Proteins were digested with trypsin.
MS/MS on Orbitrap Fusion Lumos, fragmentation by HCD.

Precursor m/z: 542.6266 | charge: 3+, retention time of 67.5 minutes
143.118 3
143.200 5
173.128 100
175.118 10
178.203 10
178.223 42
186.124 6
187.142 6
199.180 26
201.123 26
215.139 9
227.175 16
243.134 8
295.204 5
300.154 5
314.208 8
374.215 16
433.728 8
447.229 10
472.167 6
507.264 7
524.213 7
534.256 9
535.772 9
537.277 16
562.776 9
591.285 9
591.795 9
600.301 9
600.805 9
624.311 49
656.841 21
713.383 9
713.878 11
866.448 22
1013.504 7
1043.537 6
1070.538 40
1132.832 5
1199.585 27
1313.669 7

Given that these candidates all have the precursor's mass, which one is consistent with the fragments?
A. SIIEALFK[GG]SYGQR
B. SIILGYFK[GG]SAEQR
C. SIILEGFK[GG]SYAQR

Answer: C
Counting the matched b and y ions gives 5 for A, 7 for B and 16 for C.

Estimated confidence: 99%
Labelled peaks:
175.118 y1
374.215 y3
537.277 y4
624.311 y5
866.448 y6
433.728 y6++
1013.504 y7
507.264 y7++
1070.538 y8
535.772 y8++
1199.585 y9
600.301 y9++
656.841 y10++
713.383 y11++
201.123 b2
314.208 b3
591.285 y9-H2O++
173.128 a2
199.180 II-CO internal
215.139 LE-CO internal
227.175 II internal
243.134 LE internal
300.154 LEG internal
600.805 y9++ 13C